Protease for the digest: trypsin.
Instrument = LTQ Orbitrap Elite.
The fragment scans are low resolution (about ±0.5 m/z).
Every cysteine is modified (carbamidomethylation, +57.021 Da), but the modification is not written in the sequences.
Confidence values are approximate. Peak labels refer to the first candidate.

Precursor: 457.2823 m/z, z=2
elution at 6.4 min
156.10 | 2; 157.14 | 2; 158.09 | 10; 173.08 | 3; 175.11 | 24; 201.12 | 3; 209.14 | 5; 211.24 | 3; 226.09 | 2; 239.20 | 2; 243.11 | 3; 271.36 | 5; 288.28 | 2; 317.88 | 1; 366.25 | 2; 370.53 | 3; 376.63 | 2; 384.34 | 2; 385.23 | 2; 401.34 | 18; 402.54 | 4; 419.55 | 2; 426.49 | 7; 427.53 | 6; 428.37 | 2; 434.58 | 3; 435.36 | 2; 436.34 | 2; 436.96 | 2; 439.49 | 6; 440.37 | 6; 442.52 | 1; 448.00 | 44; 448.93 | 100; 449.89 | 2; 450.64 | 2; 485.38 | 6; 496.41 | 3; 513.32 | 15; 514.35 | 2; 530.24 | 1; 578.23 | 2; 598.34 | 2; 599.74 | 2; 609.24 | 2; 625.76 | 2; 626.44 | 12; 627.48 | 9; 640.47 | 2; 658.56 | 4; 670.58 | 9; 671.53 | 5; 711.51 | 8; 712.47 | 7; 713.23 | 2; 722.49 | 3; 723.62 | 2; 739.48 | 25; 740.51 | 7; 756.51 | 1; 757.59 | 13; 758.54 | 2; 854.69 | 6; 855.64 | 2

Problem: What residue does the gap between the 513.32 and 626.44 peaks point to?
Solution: The match is leucine or isoleucine (L/I): gap 113.12, residue mass 113.08.

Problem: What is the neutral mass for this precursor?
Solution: 912.550 Da, the result of (m/z minus 1.00728) times 2.

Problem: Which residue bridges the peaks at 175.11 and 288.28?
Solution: Between the peaks lies a gap of 113.17, matching leucine or isoleucine (L/I), for which the residue mass is 113.08.

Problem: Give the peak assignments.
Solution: 175.11 (y1), 288.28 (y2), 401.34 (y3), 658.56 (y5), 757.59 (y6), 513.32 (b4), 626.44 (b5), 739.48 (b6), 158.09 (y1-NH3), 239.20 (b2-NH3), 722.49 (b6-NH3), 485.38 (a4), 711.51 (a6), 448.00 (precursor-H2O 2+), 402.54 (y3 M+1), 514.35 (b4 M+1), 758.54 (y6 M+1)

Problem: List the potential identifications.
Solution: RVQELLR (prob. 99%)

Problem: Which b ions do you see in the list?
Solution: b4, b5 and b6.

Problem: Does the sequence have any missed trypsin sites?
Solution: It contains 1, located after R1.